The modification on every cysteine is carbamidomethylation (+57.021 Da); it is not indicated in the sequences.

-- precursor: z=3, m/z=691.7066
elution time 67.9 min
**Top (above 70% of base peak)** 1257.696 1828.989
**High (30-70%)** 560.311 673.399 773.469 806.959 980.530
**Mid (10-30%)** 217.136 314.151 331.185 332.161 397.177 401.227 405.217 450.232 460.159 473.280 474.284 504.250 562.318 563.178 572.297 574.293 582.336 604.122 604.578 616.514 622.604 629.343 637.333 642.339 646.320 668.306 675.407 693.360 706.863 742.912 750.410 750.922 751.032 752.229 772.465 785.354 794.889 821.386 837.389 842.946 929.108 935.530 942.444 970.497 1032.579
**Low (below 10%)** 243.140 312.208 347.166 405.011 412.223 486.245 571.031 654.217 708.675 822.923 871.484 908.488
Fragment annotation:
- y4+, 473.280
- y5+ +S, 560.311
- y6+ +L, 673.399
- y7+ +V, 772.465
- y8+ +Y, 935.530
- y9+ +P, 1032.579
- y12+ +PGA, 1257.696
- y12++, 629.343
- y14++ +NK, 750.410
- y15++ +L, 806.959
- y16++ +E, 871.484
- y17+ +S, 1828.989
- y18++ +M, 980.530
- b3+ +LMS, 332.161
- b5+ +EL, 574.293
- b9+, 970.497
- b3-H2O+, 314.151
- a2+, 217.136
Proposed sequence: LMSELNKPGAPYVLSLANR
Confidence in the match: moderate, 80%
Other candidates: LMSELNKPGAPYVLSIANR [very weak, 20%]
The I/L forms fit the peaks equally well.

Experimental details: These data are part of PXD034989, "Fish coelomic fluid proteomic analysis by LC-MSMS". Proteins were subjected to digestion with trypsin. MS instrument: timsTOF Pro.